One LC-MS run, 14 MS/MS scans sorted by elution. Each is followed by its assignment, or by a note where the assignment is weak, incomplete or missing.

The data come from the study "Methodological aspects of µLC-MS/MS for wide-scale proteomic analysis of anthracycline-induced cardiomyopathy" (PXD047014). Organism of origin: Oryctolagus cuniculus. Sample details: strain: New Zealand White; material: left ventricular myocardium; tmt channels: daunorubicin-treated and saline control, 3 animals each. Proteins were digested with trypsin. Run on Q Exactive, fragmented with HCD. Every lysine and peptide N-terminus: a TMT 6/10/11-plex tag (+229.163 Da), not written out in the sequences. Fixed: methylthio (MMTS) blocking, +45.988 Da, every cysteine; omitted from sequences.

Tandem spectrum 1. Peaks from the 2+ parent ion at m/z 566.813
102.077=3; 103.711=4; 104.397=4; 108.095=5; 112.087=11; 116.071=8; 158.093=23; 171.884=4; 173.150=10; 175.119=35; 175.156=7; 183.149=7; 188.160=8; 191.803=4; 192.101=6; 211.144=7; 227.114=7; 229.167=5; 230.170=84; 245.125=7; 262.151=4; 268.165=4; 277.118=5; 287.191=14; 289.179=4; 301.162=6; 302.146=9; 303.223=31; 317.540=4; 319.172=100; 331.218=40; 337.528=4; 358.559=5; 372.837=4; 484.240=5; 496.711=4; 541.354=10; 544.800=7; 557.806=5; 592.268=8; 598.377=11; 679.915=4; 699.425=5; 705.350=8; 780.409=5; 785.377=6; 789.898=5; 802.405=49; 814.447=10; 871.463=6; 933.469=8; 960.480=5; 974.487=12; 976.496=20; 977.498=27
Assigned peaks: y1 at 175.119, y2 at 262.151, y3 at 319.172, y6 at 592.268, y7 at 705.350, y8 at 802.405, b1 at 331.218, b3 at 541.354, b4 at 598.377, b5 at 699.425, b6 at 814.447, y1-NH3 at 158.093, y2-NH3 at 245.125, y3-H2O at 301.162, y3-NH3 at 302.146, y8-NH3 at 785.377, a1 at 303.223, p-H2O²⁺ at 557.806, int. PL-CO at 183.149, int. PL at 211.144, int. PLG at 268.165, int. PLGTD at 484.240, imm. R-NH3 at 112.087, tag ion at 230.170
Peptide: TPLGTDGSR
Estimated confidence: 0.99
Also possible: none close
Modifications: only the fixed ones
Cleavages seen: 8 of 8
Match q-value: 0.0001
From protein: Histidine-rich glycoprotein (HRG, Q28640)

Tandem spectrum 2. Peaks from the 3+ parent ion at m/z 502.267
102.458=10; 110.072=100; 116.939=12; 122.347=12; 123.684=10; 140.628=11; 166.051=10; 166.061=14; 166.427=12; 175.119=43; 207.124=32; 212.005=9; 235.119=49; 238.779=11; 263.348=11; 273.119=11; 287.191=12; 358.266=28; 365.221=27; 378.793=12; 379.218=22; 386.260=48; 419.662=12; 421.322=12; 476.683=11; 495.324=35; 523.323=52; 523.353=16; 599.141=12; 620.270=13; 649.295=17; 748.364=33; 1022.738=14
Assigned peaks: y1 at 175.119, y5 at 649.295, y6 at 748.364, b1 at 287.191, b2 at 386.260, b3 at 523.323, b5²⁺ at 379.218, y2-NH3 at 273.119, a2 at 358.266, a3 at 495.324, int. HP-CO at 207.124, int. HP at 235.119, imm. H at 110.072
Peptide: GVHPHVVEMDR
Estimated confidence: 0.95
Also possible: none close
Modifications: only the fixed ones
Cleavages seen: 6 of 10
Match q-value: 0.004
From protein: Nebulette (NEBL, A0A5F9D632)

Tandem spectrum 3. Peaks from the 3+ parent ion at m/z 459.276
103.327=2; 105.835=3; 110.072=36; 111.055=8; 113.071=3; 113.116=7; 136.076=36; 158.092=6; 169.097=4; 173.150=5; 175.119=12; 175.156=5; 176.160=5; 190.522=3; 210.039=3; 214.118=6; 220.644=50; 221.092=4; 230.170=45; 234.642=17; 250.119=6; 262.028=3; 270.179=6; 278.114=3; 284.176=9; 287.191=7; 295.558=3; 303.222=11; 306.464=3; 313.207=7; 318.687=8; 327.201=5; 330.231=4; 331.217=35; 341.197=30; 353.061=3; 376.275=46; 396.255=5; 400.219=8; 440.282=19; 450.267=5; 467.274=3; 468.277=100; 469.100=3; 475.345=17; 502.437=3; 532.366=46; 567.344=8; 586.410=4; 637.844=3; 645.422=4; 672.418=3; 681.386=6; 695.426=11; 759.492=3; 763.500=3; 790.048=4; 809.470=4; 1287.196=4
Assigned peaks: y1 at 376.275, y2 at 475.345, y3 at 532.366, y4 at 695.426, y5 at 809.470, b1 at 331.217, b2 at 468.277, b2²⁺ at 234.642, b3 at 567.344, b3²⁺ at 284.176, b4 at 681.386, b4²⁺ at 341.197, b2-H2O at 450.267, a1 at 303.222, a2 at 440.282, int. VN at 214.118, int. YG at 221.092, int. NY-CO at 250.119, int. NY at 278.114, imm. H at 110.072, imm. Y at 136.076, tag ion at 230.170
Peptide: THVNYGVK
Estimated confidence: 0.99
Also possible: none close
Modifications: only the fixed ones
Cleavages seen: 7 of 7
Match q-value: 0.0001
From protein: Trifunctional enzyme subunit alpha, mitochondrial (HADHA, G1SXX5)

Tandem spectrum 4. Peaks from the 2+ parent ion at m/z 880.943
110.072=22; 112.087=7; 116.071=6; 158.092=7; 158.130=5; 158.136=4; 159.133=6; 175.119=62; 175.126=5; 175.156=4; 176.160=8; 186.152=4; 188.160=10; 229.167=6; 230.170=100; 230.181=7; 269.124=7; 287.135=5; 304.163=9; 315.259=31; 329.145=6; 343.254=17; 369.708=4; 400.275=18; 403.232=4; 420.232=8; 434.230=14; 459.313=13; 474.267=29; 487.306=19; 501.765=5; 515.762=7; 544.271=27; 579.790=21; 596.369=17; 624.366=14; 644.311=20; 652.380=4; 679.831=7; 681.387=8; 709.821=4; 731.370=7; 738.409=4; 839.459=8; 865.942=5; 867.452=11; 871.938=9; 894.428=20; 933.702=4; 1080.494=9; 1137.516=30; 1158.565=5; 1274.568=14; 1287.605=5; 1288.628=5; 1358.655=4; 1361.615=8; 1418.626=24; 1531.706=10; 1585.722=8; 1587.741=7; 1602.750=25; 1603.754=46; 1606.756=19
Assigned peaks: y1 at 175.119, y2 at 304.163, y3 at 403.232, y4 at 474.267, y7 at 731.370, y8 at 894.428, y10 at 1080.494, y11 at 1137.516, y12 at 1274.568, y13 at 1361.615, y14 at 1418.626, y14²⁺ at 709.821, b1 at 343.254, b2 at 400.275, b3 at 487.306, b4 at 624.366, b5 at 681.387, b6 at 738.409, b7 at 867.452, b7²⁺ at 434.230, b8²⁺ at 515.762, b9²⁺ at 544.271, b10 at 1158.565, b10²⁺ at 579.790, b11 at 1287.605, b11²⁺ at 644.311, b12 at 1358.655, b12²⁺ at 679.831, y1-NH3 at 158.092, y2-NH3 at 287.135, a1 at 315.259, a3 at 459.313, a4 at 596.369, a7 at 839.459, p-H2O²⁺ at 871.938, int. GAEA at 329.145, imm. H at 110.072, imm. R-NH3 at 112.087, tag ion at 230.170
Peptide: IGSHGGEYGAEAVER
Estimated confidence: 0.99
Also possible: none close
Modifications: only the fixed ones
Cleavages seen: 14 of 14
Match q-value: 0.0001

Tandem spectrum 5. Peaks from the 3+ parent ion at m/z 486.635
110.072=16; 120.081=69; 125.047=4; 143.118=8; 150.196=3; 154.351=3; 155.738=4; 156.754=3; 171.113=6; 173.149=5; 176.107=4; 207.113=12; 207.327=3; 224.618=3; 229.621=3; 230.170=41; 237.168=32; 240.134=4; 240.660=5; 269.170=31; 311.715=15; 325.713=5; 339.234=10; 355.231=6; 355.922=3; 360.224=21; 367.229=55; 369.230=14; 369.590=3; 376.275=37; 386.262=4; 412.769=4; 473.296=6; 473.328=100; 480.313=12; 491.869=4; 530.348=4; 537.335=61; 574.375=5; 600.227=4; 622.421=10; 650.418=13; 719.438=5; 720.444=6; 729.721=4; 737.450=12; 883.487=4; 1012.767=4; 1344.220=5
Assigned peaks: y1 at 376.275, y2 at 473.328, y2²⁺ at 237.168, y3 at 574.375, b1 at 367.229, b2 at 480.313, b2²⁺ at 240.660, b3 at 537.335, b3²⁺ at 269.170, b4 at 650.418, b4²⁺ at 325.713, b5 at 737.450, b5²⁺ at 369.230, b5-H2O at 719.438, b5-H2O²⁺ at 360.224, a1 at 339.234, a4 at 622.421, int. IG-CO at 143.118, int. IG at 171.113, imm. H at 110.072, imm. F at 120.081, tag ion at 230.170
Peptide: HIGISFTPK
Estimated confidence: 0.99
Also possible: none close
Modifications: only the fixed ones
Cleavages seen: 8 of 8
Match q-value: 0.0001
From protein: Filamin C (FLNC, A0A5F9DNN5)

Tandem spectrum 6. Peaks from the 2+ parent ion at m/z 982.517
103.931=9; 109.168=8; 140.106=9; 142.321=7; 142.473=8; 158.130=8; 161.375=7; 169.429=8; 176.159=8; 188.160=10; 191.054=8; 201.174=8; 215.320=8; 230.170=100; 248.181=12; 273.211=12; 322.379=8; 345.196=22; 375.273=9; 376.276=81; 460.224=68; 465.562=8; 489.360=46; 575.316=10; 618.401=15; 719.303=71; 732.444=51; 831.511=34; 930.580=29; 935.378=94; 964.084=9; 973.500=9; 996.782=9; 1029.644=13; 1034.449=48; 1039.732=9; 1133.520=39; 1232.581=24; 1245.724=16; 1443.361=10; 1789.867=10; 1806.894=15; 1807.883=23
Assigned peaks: y1 at 376.276, y2 at 489.360, y3 at 618.401, y4 at 732.444, y5 at 831.511, y6 at 930.580, y7 at 1029.644, y9 at 1245.724, b1 at 345.196, b2 at 460.224, b5 at 719.303, b7 at 935.378, b8 at 1034.449, b9 at 1133.520, b10 at 1232.581, p-H2O²⁺ at 973.500, tag ion at 230.170
Peptide: DDSGDTDVVVNELK
Estimated confidence: 0.99
Also possible: none close
Modifications: only the fixed ones
Cleavages seen: 10 of 13
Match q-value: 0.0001
From protein: Propionate--CoA ligase (ACSS1, G1T4S6)

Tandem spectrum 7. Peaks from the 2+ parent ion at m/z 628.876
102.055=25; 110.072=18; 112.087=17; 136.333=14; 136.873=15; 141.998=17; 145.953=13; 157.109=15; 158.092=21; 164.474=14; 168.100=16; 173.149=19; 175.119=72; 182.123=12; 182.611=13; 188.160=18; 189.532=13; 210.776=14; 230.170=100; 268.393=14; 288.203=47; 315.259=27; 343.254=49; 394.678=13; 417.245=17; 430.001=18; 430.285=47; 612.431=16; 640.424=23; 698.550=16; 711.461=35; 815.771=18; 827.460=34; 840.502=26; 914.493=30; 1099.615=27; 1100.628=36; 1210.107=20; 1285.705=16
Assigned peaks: y1 at 175.119, y2 at 288.203, y3 at 417.245, y7 at 827.460, y8 at 914.493, b1 at 343.254, b2 at 430.285, b4 at 640.424, b5 at 711.461, b6 at 840.502, y1-H2O at 157.109, y1-NH3 at 158.092, a1 at 315.259, a4 at 612.431, imm. E at 102.055, imm. R-NH3 at 112.087, tag ion at 230.170
Peptide: LSPLAEELR
Estimated confidence: 0.99
Also possible: none close
Modifications: only the fixed ones
Cleavages seen: 7 of 8
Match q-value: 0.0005

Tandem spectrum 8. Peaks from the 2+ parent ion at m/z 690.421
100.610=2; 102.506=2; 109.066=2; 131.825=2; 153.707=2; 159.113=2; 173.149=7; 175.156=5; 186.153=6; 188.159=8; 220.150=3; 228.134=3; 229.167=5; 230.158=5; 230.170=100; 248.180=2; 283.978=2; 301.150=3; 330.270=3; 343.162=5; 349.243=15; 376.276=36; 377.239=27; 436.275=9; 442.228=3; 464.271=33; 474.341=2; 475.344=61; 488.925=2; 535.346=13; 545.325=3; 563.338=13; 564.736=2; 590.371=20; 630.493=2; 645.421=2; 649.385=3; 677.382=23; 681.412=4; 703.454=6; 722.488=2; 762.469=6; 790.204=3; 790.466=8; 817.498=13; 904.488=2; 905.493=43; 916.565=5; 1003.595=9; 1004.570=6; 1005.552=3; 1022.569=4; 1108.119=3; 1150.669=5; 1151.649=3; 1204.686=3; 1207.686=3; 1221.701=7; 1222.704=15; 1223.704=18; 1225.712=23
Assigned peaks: y1 at 376.276, y2 at 475.344, y3 at 590.371, y4 at 703.454, y5 at 817.498, y6 at 916.565, y7 at 1003.595, b1 at 377.239, b2 at 464.271, b3 at 563.338, b4 at 677.382, b5 at 790.466, b6 at 905.493, b7 at 1004.570, b3-H2O at 545.325, a1 at 349.243, a2 at 436.275, a3 at 535.346, a4 at 649.385, a5 at 762.469, p-H2O²⁺ at 681.412, int. NL at 228.134, int. SVN at 301.150, int. NLD at 343.162, int. VNLD at 442.228, tag ion at 230.170
Peptide: FSVNLDVK
Estimated confidence: 0.99
Also possible: none close
Modifications: only the fixed ones
Cleavages seen: 7 of 7
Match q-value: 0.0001
From protein: Alpha-crystallin B chain (CRYAB, P41316)

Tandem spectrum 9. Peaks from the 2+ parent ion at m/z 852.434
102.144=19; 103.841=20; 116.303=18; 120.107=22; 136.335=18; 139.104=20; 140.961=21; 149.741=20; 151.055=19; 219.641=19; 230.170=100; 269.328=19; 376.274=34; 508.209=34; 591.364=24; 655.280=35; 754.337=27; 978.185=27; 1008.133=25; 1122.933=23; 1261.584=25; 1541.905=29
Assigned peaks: y1 at 376.274, y3 at 591.364, b2 at 508.209, b3 at 655.280, b4 at 754.337, tag ion at 230.170
Peptide: CEFVMEVTNK
Estimated confidence: 0.99
Also possible: none close
Modifications: only the fixed ones
Cleavages seen: 5 of 9
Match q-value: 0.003

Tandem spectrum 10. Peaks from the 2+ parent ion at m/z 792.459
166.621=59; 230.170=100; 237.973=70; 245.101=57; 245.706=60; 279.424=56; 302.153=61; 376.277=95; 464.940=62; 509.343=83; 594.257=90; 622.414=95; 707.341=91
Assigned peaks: y1 at 376.277, y3 at 622.414, b4 at 594.257, b5 at 707.341, tag ion at 230.170
Peptide: CGTGIVGVFVK
Estimated confidence: 0.90
Also possible: none close
Modifications: only the fixed ones
Cleavages seen: 4 of 10
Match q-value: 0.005
From protein: PDZ and LIM domain 1 (PDLIM1, G1T5T8)

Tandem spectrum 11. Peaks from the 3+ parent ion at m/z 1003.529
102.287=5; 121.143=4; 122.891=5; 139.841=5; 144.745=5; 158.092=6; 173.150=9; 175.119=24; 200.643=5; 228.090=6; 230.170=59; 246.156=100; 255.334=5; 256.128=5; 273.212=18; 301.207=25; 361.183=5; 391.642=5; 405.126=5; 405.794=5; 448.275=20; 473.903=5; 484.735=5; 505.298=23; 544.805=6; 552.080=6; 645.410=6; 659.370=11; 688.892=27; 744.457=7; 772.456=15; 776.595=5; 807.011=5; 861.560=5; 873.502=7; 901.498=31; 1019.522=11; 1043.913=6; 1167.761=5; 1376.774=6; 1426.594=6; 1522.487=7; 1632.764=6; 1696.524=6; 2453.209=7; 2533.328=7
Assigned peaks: y1 at 175.119, y2 at 246.156, y3 at 361.183, y9 at 1019.522, y10 at 1376.774, y10²⁺ at 688.892, b1 at 301.207, b2 at 448.275, b3 at 505.298, b5 at 659.370, b6 at 772.456, b7 at 901.498, y1-NH3 at 158.092, a1 at 273.212, a6 at 744.457, a7 at 873.502, int. PTG at 256.128, int. PTGC at 405.126, tag ion at 230.170
Peptide: AFGPGLEPTGCIVDKPAEFTIDAR
Estimated confidence: 0.90
Also possible: none close
Modifications: only the fixed ones
Cleavages seen: 11 of 23
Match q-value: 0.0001
From protein: Filamin C (FLNC, A0A5F9DNN5)

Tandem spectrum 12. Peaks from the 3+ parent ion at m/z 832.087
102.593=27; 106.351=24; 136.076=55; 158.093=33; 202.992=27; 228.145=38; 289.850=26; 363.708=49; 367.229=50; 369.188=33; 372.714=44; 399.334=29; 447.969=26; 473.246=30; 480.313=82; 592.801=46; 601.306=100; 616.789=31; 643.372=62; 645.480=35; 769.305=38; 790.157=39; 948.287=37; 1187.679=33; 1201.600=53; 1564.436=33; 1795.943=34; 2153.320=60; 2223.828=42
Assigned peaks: y4 at 473.246, y6 at 769.305, b1 at 367.229, b2 at 480.313, b3 at 643.372, b4²⁺ at 372.714, b9 at 1201.600, b9²⁺ at 601.306, y1-NH3 at 158.093, y3-NH3 at 369.188, b4-H2O²⁺ at 363.708, imm. Y at 136.076
Peptide: HLYTLDGGDIINALCFSPNR
Estimated confidence: 0.90
Also possible: none close
Modifications: only the fixed ones
Cleavages seen: 7 of 19
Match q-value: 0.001

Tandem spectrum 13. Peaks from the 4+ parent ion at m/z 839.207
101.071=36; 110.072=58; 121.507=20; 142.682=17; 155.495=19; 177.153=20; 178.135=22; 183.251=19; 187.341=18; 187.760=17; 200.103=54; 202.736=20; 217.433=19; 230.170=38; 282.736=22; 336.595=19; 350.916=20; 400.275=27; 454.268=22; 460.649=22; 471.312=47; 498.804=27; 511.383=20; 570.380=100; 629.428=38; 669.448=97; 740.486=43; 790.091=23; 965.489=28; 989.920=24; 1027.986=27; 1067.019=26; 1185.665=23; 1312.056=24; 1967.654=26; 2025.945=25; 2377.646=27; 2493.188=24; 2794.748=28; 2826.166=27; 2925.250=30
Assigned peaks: y3 at 629.428, y14²⁺ at 965.489, b2 at 400.275, b3 at 471.312, b4 at 570.380, b5 at 669.448, b6 at 740.486, imm. Q at 101.071, imm. H at 110.072, tag ion at 230.170
Peptide: AVAVVAQQLLSDGEHYWEVEVGDKPR
Estimated confidence: 0.90
Also possible: none close
Modifications: only the fixed ones
Cleavages seen: 7 of 25
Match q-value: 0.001
From protein: Tripartite motif-containing protein 72 (TRIM72, Q1XH18)

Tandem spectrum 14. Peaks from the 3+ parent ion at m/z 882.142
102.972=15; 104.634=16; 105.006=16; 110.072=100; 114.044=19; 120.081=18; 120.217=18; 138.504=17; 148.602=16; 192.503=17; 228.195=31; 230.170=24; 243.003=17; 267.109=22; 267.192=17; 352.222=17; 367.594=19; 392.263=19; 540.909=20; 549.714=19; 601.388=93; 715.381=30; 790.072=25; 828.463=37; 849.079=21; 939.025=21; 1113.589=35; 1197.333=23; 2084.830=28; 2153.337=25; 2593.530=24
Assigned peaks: y3 at 601.388, b4 at 715.381, b5 at 828.463, b8 at 1113.589, imm. H at 110.072, imm. F at 120.081, tag ion at 230.170
Peptide: ELNELVDAIEEHFFQPQK
Estimated confidence: 0.60
Also possible: anything else (0.40)